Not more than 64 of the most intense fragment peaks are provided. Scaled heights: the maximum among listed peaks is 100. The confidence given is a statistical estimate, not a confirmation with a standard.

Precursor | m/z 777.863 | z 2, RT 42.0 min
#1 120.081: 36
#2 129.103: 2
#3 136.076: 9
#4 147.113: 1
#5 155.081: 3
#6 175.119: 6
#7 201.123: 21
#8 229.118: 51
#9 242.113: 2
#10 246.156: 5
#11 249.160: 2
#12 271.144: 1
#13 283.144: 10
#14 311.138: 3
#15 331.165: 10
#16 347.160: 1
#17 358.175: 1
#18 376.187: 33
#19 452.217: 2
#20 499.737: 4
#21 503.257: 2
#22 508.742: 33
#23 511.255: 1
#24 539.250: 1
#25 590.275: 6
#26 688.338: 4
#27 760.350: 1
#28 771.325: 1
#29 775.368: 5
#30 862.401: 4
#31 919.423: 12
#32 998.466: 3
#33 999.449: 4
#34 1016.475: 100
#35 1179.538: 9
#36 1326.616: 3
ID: DIFYPGSSGQQEAR
Match probability: 0.99
Other possibilities: -
Modifications: none | Theoretical neutral mass: 1553.7110 Da | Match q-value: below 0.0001 | Protein: DnaK family protein (MXAN_7025, Q1CWT5) | Species: Myxococcus xanthus | Precursor neutral mass: 1553.711 Da | Stretches of unproven order: D1-I2, G9-Q10, Q11-E12
Annotation:
- y1 +R, 175.119
- y2 +A, 246.156
- y4 +QE, 503.257
- y6 +GQ, 688.338
- y7 +S, 775.368
- y8 +S, 862.401
- y9 +G, 919.423
- y10 +P, 1016.475
- y10²⁺, 508.742
- y11 +Y, 1179.538
- y11²⁺, 590.275
- y12 +F, 1326.616
- b2 +DI, 229.118
- b3 +F, 376.187
- b4 +Y, 539.250
- y10-H2O, 998.466
- y10-NH3, 999.449
- y10-H2O²⁺, 499.737
- b3-H2O, 358.175
- a2, 201.123
- a4, 511.255
- internal-PG, 155.081
- internal-PGS, 242.113
- internal-FY-CO, 283.144
- internal-FY, 311.138
- imm F, 120.081
- imm Y, 136.076

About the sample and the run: The analysed material came from Myxococcus xanthus DK 1622. Sample conditions: strain: DK1622 derivative. Proteins were proteolysed with trypsin. Instrument of acquisition: Q Exactive.